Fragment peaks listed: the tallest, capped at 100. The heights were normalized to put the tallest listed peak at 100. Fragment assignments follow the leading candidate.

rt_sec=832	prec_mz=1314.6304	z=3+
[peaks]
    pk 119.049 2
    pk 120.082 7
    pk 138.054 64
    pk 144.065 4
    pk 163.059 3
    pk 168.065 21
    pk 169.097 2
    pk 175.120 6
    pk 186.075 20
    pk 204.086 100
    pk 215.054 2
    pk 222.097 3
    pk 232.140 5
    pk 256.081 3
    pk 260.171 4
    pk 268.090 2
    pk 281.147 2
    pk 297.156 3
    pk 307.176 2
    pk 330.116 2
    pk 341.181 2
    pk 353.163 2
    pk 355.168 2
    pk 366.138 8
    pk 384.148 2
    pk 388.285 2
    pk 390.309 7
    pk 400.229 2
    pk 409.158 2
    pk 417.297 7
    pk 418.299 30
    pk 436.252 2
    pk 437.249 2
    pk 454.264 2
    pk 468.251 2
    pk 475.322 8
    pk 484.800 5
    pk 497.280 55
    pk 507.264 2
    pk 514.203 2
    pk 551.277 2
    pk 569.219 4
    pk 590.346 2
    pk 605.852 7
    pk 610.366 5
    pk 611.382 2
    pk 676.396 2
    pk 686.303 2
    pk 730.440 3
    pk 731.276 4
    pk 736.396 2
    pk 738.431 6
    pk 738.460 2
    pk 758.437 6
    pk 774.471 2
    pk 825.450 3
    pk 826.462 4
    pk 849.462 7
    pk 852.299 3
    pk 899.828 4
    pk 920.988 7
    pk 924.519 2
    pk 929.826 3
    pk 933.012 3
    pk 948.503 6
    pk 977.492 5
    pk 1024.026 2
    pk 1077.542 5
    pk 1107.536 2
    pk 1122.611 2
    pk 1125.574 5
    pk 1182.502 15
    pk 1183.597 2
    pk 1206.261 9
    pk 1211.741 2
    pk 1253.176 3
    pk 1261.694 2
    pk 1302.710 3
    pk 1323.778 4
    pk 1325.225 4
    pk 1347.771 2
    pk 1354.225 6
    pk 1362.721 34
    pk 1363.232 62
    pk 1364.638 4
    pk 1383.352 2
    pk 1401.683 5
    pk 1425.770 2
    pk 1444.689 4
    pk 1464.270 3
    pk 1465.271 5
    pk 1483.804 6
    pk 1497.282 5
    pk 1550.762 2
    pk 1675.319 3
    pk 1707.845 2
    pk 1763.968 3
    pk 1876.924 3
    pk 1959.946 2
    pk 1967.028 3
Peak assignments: y1 +R 175.12, y2 +G 232.14, y4 +PA 400.23, y5 +P 497.28, y6 +L 610.37, y8 +GA 738.43, y9 +S 825.45, y10 +V 924.52, y17 1763.97, y20++ +PGE 1024.03, b1 +(tmtpro)-I 418.30, b2 +G 475.32, b5 +PGE 758.44, b10 1323.78, b11 +C(cam) 1483.80, b4-H2O 611.38, a1 390.31, a5 730.44, HexNAc fragment oxonium 138.05, HexNAc fragment oxonium 144.07, HexNAc-2H2O oxonium 168.07, HexNAc-H2O oxonium 186.08, HexNAc oxonium 204.09, HexHexNAc oxonium 366.14, Y1++ 1362.72, Y2++ 1464.27, internal-PA 169.10, Y1++ isotope 1363.23
Top hit: (tmtpro)-IGPGEPLELLC(cam)N(HexNAc3Hex5)VSGALPPAGR with an M+1 precursor
Probability correct: 90%
Formula: C159[13C]7H275N31[15N]2O73S
Calculated monoisotopic mass: 3939.8717 Da
Share of listed intensity explained: 66%
Cleavages seen: 13 of 21
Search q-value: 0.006
From protein: Immunoglobulin superfamily member 8 (IGSF8, Q969P0)
Location: 316-337
Measured neutral mass: 3940.869 Da (M+1 peak)
Stretches of unproven order: P3-E5, P6-L10, G15-A16, P19-A20

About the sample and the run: Organism: Homo sapiens. Sample conditions: run type: fraction series; material: spinal cord tissue; extract: high-pH reversed-phase peptide fraction; fraction: 05. The sample was digested using trypsin. MS2 spectra: HCD, acquired on Orbitrap Astral.